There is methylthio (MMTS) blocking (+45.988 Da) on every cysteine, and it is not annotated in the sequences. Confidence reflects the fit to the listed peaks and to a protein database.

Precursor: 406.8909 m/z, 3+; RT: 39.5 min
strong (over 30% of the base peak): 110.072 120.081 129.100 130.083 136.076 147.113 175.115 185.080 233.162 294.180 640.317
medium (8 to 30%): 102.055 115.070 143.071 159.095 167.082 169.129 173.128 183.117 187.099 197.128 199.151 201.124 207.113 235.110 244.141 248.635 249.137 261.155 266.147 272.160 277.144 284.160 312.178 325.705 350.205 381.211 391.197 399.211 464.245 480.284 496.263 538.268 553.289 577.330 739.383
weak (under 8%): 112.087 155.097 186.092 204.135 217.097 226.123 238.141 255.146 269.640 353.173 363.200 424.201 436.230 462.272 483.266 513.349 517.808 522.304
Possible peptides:
* PSVPVVSGPSHR [almost certain]
Modified residues: none; Calculated monoisotopic mass: 1217.6517 Da; Mass error: -0.7 ppm; Bonds covered: 8 of 11; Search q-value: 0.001; Precursor neutral mass: 1217.651 Da
Interpreted peaks:
640.317 → y6
110.072 → imm(H)
553.289 → y5
266.147 → b3-H2O
167.082 → b2-H2O
381.211 → b4
739.383 → y7
496.263 → y4
284.160 → b3
480.284 → b5
277.144 → y5++
312.178 → y2
399.211 → y3
248.635 → y4++
112.087 → imm(R-NH3)
462.272 → b5-H2O
363.200 → b4-H2O

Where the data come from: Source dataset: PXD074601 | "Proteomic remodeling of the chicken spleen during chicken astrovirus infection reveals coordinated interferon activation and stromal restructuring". Taxon: Gallus gallus. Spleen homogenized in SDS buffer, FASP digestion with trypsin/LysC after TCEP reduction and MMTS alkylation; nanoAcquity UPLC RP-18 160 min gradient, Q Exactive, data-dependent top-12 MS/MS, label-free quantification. Sample conditions: strain: specific-pathogen-free White Leghorn; material: spleen; time: 4 days post-infection. The peptides result from digestion with trypsin. Analysis was carried out on Q Exactive.